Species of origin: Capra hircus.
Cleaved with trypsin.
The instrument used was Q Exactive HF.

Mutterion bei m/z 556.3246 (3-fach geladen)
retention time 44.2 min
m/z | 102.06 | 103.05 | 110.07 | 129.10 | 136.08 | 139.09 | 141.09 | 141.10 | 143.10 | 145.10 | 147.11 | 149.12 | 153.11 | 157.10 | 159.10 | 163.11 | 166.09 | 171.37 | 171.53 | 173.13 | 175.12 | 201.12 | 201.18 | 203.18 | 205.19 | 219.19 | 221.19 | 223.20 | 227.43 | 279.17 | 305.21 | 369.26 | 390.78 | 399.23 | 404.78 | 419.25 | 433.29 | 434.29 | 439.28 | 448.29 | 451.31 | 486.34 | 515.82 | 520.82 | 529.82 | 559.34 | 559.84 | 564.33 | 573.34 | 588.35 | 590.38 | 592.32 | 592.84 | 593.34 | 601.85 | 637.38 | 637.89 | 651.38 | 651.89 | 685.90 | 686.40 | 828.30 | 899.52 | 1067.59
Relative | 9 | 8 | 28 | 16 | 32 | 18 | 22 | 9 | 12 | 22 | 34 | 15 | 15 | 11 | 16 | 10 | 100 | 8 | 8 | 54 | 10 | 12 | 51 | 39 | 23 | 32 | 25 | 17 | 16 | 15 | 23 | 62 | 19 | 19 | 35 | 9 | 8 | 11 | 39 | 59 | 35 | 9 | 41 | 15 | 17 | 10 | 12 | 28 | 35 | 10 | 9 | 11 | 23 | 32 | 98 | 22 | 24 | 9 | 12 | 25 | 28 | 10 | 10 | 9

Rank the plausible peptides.
1) [+304.2054]-K[+304.2054]ASYSGVSLF (near certain)

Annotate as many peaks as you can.
166.09 -> y1, 601.85 -> b6^2+, 369.26 -> b1^2+, 448.29 -> b3^2+, 173.13 -> int(SL-CO), 439.28 -> b3-H2O^2+, 573.34 -> b5^2+, 404.78 -> b2^2+, 593.34 -> b6-NH3^2+, 136.08 -> immonium Y, 686.40 -> b8-NH3^2+, 564.33 -> b5-H2O^2+, 685.90 -> b8-H2O^2+, 305.21 -> intact tag, 592.84 -> b6-H2O^2+, 529.82 -> b4^2+, 129.10 -> int(GV-CO), 520.82 -> b4-H2O^2+, 279.17 -> y2, 201.12 -> int(SL), 651.89 -> b7^2+ isotope, 157.10 -> int(GV), 651.38 -> b7^2+

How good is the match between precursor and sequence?
With a calculated m/z of 556.3257, the error comes to -1.9 ppm.

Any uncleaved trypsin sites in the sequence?
The count is 1, after K1.

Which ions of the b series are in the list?
b1, b2, b3, b4, b5, b6 and b7.

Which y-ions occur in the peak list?
y1 and y2.